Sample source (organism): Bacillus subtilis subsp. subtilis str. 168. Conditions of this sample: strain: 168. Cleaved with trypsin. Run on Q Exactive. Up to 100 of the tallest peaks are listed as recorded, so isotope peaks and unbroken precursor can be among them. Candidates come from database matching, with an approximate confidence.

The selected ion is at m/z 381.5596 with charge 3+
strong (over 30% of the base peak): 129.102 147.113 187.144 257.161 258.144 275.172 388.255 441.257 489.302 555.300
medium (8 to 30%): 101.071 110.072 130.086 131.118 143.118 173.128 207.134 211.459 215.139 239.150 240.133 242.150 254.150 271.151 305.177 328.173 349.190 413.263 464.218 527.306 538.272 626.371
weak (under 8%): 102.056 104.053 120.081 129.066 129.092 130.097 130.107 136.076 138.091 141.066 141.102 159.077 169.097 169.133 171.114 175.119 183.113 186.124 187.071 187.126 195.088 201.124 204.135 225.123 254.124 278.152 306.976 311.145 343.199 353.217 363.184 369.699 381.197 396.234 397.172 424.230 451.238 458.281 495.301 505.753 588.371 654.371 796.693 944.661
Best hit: NRGLNVTIQK
Match probability: 0.99
Competing matches: none found
Modified residues: none
Elemental formula: C48H87N17O15
Monoisotopic mass: 1141.6568 Da
Precursor mass error: +0.2 ppm
Bonds covered: 8 of 9
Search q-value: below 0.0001
From protein: CTP synthase (pyrG, P13242)
Location: 30-39
Neutral mass: 1141.657 Da
Order not fixed by the main ion series: N1-R2
Fragment matches: b5 (555.300) | y2-NH3 (258.144) | y1-H2O (129.102) | b4 (441.257) | y1 (147.113) | y4 (489.302) | int TI-CO (187.144) | y2 (275.172) | y3 (388.255) | y2-H2O (257.161) | b3 (328.173) | y1-NH3 (130.086) | a4 (413.263) | int IQ (242.150) | Imm-Q (101.071) | int GL-CO (143.118) | a5 (527.306) | b2 (271.151) | int TI (215.139) | a6 (626.371) | int VT-CO (173.128) | b5-NH3 (538.272) | b2-NH3 (254.124) | b5^2 (278.152) | y6-NH3^2 (343.199) | b6 (654.371) | b3-NH3 (311.145) | y2^2 (138.091) | y5 (588.371) | int VT (201.124) | b7-NH3^2 (369.699) | int VT-H2O (183.113) | y1-H2O iso1 (130.107) | b4-NH3 (424.230) | int GL (171.114)